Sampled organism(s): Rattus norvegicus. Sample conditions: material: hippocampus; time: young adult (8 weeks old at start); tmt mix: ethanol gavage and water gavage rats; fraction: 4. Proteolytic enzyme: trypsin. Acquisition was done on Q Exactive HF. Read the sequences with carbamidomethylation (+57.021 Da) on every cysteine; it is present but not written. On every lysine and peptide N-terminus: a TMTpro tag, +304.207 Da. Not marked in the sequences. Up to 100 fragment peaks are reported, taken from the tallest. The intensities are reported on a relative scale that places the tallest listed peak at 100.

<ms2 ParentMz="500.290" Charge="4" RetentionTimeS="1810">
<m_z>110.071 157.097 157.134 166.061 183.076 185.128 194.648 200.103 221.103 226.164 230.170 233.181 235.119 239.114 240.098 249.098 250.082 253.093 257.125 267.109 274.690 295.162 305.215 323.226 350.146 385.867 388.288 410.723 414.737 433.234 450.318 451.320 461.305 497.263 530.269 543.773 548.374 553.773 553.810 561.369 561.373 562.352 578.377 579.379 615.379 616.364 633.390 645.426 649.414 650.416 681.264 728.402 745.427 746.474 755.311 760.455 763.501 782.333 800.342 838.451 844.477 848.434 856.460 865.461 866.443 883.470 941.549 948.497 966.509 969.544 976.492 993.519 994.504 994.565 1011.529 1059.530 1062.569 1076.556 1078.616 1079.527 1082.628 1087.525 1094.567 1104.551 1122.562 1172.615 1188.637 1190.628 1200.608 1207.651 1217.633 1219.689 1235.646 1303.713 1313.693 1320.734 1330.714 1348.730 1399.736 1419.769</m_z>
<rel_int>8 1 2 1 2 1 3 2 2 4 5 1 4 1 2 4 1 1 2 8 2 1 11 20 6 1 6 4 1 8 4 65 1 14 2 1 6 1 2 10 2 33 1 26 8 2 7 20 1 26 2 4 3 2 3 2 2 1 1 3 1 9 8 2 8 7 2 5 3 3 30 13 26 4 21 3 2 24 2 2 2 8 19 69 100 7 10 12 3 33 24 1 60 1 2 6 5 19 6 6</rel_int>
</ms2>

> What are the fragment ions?
y1 +K = 451.32, y1^2+ = 226.16, y2 +Q = 579.38, y3 +A = 650.42, y4 +L = 763.50, b5 = 866.44, b6 +Q = 994.50, b7 +Q = 1122.56, b8 +L = 1235.65, b9 +L = 1348.73, b10 +A = 1419.77, y2-18 = 561.37, y2-17 = 562.35, y3-17 = 633.39, y4-17 = 746.47, b5-18 = 848.43, b6-18 = 976.49, b7-18 = 1104.55, b8-18 = 1217.63, b9-18 = 1330.71, a5 = 838.45, a6 = 966.51, a7 = 1094.57, a8 = 1207.65, a9 = 1320.73, internal LA-28 = 157.13, internal LA = 185.13, internal AQ = 200.10, internal TH-18 = 221.10, internal TH = 239.11, internal QQ = 257.13, imm H = 110.07, tag ion = 305.22

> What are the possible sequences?
EHGTHQQLLAQK, probability 99%

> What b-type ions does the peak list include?
b5, b6, b7, b8, b9 and b10.